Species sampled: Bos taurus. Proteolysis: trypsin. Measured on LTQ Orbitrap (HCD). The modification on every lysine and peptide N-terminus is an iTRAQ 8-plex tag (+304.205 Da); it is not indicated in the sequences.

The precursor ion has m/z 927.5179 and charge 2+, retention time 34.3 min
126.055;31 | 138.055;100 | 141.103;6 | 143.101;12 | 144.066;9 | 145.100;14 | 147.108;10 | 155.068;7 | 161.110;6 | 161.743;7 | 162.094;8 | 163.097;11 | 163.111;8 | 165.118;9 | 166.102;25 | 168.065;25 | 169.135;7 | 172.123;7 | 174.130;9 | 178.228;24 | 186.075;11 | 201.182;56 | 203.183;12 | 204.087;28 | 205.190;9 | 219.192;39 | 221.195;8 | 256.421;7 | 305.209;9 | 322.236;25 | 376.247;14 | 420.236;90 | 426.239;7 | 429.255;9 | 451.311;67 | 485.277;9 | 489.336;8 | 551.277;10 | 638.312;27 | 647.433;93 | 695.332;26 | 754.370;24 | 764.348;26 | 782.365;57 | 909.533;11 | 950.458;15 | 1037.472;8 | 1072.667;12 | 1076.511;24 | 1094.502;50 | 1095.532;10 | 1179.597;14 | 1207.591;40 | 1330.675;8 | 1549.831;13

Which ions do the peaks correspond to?
- y1 +K, 451.311
- y3 +PV, 647.433
- y8, 1072.667
- b1 +D, 420.236
- b2 +M, 551.277
- b3 +S, 638.312
- b4 +G, 695.332
- b5 +S, 782.365
- b7 +PA, 950.458
- b8 +S, 1037.472
- b9 +G, 1094.502
- b10 +I, 1207.591
- b5-H2O, 764.348
- b9-H2O, 1076.511
- a5, 754.370
- a10, 1179.597
- tag ion, 305.209

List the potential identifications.
DMSGSPASGIPVK
Match probability: 0.99

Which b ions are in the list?
b1, b2, b3, b4, b5, b7, b8, b9 and b10.